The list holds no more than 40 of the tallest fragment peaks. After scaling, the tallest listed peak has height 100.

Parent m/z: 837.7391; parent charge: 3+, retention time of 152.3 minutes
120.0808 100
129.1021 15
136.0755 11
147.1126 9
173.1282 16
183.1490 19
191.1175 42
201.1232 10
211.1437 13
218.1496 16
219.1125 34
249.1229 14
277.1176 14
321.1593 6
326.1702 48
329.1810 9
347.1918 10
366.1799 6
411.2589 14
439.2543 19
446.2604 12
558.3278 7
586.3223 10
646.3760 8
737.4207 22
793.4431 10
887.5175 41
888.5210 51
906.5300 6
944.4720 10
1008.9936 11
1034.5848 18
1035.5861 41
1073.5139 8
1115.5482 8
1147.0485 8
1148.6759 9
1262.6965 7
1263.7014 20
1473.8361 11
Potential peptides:
#1 FAFEEFM[Oxidation]TD[Methyl]EAKELFTVVEAK, probability 50%
#2 FAFEEFM[Oxidation]TDE[Methyl]AKELFTVVEAK, probability 25%
#3 FAFEEFM[Oxidation]TDEAK[Methyl]ELFTVVEAK, probability 10%
Positional isomers that this scan does not fully resolve.
Fragment ions (first sequence):
120.0808 100 immonium F
129.1021 15 y1-H2O+
136.0755 11 none
147.1126 9 y1+
173.1282 16 none
183.1490 19 none
191.1175 42 a2+
201.1232 10 y2-NH3+
211.1437 13 none
218.1496 16 y2+
219.1125 34 b2+
249.1229 14 internal-FT
277.1176 14 internal-FE
321.1593 6 none
326.1702 48 none
329.1810 9 y3-H2O+
347.1918 10 y3+
366.1799 6 b3+
411.2589 14 none
439.2543 19 none
446.2604 12 y4+
558.3278 7 none
586.3223 10 none
646.3760 8 y6+
737.4207 22 none
793.4431 10 y7+
887.5175 41 none
888.5210 51 y8-H2O+
906.5300 6 y8+
944.4720 10 y16++
1008.9936 11 y17++
1034.5848 18 none
1035.5861 41 none
1073.5139 8 y18++
1115.5482 8 none
1147.0485 8 y19++
1148.6759 9 none
1262.6965 7 none
1263.7014 20 none
1473.8361 11 none

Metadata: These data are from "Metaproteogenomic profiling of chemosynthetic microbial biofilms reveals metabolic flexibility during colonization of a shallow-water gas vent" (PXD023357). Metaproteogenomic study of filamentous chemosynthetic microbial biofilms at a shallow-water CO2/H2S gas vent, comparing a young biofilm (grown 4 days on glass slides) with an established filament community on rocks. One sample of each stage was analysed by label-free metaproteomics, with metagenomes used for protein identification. Experimental condition: organism: microbial mat metagenome (Epsilon- and Gammaproteobacteria); material: filamentous microbial biofilm; setting: shallow-water marine gas vent, about 3 m depth; extract: total protein, Laemmli buffer and urea, in-gel trypsin digest; method: label-free nanoLC-MS/MS, C18, Q Exactive HF, data-dependent acquisition. The protease here was trypsin.